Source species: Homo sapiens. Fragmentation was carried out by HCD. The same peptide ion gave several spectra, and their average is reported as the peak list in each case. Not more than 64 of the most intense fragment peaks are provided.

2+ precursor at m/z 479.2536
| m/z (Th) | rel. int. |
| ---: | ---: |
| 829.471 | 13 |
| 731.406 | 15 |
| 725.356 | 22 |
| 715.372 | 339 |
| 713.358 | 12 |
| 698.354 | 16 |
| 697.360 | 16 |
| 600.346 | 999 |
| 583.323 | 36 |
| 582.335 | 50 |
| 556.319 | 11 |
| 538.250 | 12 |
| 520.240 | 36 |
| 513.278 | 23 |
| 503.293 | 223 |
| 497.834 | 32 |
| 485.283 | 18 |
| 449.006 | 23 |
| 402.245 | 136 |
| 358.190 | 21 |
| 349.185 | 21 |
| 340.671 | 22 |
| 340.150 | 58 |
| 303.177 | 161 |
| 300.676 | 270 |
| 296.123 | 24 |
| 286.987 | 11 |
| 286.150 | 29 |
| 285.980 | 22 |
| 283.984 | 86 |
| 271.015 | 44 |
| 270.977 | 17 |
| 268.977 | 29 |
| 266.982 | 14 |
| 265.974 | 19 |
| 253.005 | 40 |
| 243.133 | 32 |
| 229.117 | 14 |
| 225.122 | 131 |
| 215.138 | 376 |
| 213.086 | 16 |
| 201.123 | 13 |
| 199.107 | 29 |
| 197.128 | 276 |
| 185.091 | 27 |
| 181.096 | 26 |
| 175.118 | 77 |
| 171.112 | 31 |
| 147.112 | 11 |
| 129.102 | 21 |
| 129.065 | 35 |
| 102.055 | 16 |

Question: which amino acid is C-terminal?
Residue: arginine (R).

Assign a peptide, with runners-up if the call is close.
EIDPTVQR (high)

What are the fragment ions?
175.118	y1 +R
303.177	y2 +Q
402.245	y3 +V
503.293	y4 +T
600.346	y5 +P
300.676	y5(2+)
715.372	y6 +D
358.190	y6(2+)
243.133	b2 +EI
286.150	y2-NH3
485.283	y4-H2O
582.335	y5-H2O
583.323	y5-NH3
697.360	y6-H2O
349.185	y6-H2O(2+)
225.122	b2-H2O
340.150	b3-H2O
538.250	b5-H2O
102.055	a1
215.138	a2
171.112	internal-PT-CO
181.096	internal-PT-H2O
185.091	internal-DP-CO
199.107	internal-PT
201.123	internal-TV
213.086	internal-DP
229.117	internal-ID

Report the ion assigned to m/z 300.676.
That peak, m/z 300.676, is y5(2+): the last 5 residues (PTVQR), charge 2+.

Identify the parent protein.
Keratin, type II cuticular Hb2 (KRT82, Q9NSB4), residues 108 to 115.

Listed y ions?
y1, y2, y3, y4, y5 and y6.